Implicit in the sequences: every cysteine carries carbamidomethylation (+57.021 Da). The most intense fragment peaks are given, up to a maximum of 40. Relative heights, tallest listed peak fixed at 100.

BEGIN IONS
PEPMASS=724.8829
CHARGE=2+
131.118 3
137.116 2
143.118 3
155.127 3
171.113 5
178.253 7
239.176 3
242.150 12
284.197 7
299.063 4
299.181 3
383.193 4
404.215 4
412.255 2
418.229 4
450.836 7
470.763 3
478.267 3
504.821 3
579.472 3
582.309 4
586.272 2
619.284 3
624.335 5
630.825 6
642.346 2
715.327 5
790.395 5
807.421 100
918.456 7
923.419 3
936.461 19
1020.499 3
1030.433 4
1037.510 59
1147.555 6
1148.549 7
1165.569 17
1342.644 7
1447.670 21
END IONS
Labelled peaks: 155.127 = y1 +K[Label:13C(6)15N(2)] | 582.309 = y5 | 807.421 = y7 +PQ | 404.215 = y7^2 | 936.461 = y8 +E | 1037.510 = y9 +T | 1165.569 = y10 +Q | 171.113 = b2 +GL | 284.197 = b3 +L | 412.255 = b4 +Q | 642.346 = b6 +TE | 137.116 = y1-18 | 790.395 = y7-17 | 918.456 = y8-18 | 1147.555 = y10-18 | 1148.549 = y10-17 | 630.825 = y11-18^2 | 624.335 = b6-18 | 143.118 = a2 | 242.150 = internal LQ
First choice: GLLQTEPQNNQAK[Label:13C(6)15N(2)]
Probability: 99%
Modifications: a heavy SILAC label on K13 | Formula: C54[13C]6H101N17[15N]2O22 | Error: +0.1 ppm | Bonds covered: 7 of 12 | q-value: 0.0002

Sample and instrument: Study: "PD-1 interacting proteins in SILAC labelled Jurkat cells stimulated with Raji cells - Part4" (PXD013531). Taxonomy: Homo sapiens. Sample conditions: strain: Jurkat T cells with heavy-labelled Raji B cells; material: PD-1-OST affinity-purified complexes from cell lysate; extract: Strep-Tactin affinity purification. Peptides were produced with trypsin as the protease. What were the spectra measured on? Orbitrap Fusion Lumos. Charge deconvolution was applied to those fragments whose charge was readable.